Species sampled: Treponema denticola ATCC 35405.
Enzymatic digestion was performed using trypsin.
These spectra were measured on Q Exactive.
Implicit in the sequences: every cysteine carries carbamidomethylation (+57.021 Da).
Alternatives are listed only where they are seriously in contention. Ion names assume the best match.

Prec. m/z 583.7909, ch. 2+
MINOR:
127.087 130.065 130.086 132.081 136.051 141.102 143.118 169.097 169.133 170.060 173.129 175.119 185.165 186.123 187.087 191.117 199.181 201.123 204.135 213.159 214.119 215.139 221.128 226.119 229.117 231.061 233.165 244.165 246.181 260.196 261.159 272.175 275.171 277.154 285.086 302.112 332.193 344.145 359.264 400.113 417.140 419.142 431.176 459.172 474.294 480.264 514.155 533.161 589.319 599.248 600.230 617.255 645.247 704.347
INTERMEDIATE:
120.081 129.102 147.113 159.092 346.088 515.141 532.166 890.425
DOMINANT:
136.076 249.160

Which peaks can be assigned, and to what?
y(1)-H2O at 129.10, y(1)-NH3 at 130.09, imm(Y) at 136.08, y(1) at 147.11, imm(W) at 159.09, int. IV-CO at 185.17, int. DI-CO at 201.12, int. IV at 213.16, int. DI at 229.12, int. DD at 231.06, y(2) at 246.18, a(2) at 249.16, b(2) at 277.15, int. WD at 302.11, int. DDI at 344.15, int. DDD at 346.09, y(3) at 359.26, int. WDD at 417.14, int. DDDI at 459.17, y(4) at 474.29, int. WDDD at 532.17, y(5) at 589.32, y(6) at 704.35, y(7) at 890.43

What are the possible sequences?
{"YIWDDDIVK": "99%"}

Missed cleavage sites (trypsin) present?
Missed cleavages: none.

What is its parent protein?
Large ribosomal subunit protein bL17 (rplQ, Q73PK7), residues 69 to 77.

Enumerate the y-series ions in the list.
y1, y2, y3, y4, y5, y6 and y7.